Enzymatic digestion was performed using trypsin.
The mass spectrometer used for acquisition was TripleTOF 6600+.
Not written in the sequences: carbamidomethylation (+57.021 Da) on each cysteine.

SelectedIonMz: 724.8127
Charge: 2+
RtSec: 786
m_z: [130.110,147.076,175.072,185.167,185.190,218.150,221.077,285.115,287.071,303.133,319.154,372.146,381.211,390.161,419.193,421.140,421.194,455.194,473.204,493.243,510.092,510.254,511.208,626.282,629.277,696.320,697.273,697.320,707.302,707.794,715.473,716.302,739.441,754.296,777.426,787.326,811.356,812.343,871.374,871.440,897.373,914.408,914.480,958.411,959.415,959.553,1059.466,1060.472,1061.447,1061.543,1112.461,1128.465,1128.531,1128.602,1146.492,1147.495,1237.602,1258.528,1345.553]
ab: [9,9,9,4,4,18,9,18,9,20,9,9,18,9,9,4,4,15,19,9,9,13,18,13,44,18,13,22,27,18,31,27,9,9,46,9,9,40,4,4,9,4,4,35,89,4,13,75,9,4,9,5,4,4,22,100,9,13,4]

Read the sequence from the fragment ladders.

The neutral mass calculated from the precursor m/z 724.8127 and charge 2+ is 1447.611 Da.

We read the y series from the C-terminus, starting from water plus a proton (19.018):
y2 218.150: +199.132 = a gap that may be A + K (this step gives no order)
y3 381.211: +163.061 = Y
y4 510.254: +129.043 = E
y? 696.320: +186.066 = a gap that may be W, or A + D, or E + G (this step gives no order)
y? 811.356: +115.036 = D
y? 958.411: +147.055 = F
y? 1059.466: +101.055 = T
y? 1146.492: +87.026 = S
MH+ exceeds the last y ion by 302.13, corresponding to residues left unassigned

In the b series, reading runs from the N-terminus and begins at a proton (1.007):
b2 175.072: +174.065 = a mass that would fit S + S
b3 303.133: +128.061 = Q
b4 390.161: +87.028 = S

These singly charged ions give only part of the sequence: [174.065 Da]QSTFD[186.066 Da]EY[199.132 Da].

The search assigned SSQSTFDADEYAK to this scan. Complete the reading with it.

- SS: calculated 174.064, observed 174.065
- AD: calculated 186.064, observed 186.066
- AK: calculated 199.132, observed 199.132
Total: 1447.610 Da calculated, 1447.611 Da from the precursor.

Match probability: 0.99
Ion assignments:
147.076  a2+
175.072  b2+
218.150  y2+
285.115  b3-H2O+
303.133  b3+
372.146  b4-H2O+
381.211  y3+
390.161  b4+
473.204  b5-H2O+
510.254  y4+
629.277  y11-NH3++
696.320  y6+
716.302  p-NH3++
811.356  y7+
958.411  y8+
1059.466  y9+
1128.465  y10-H2O+
1146.492  y10+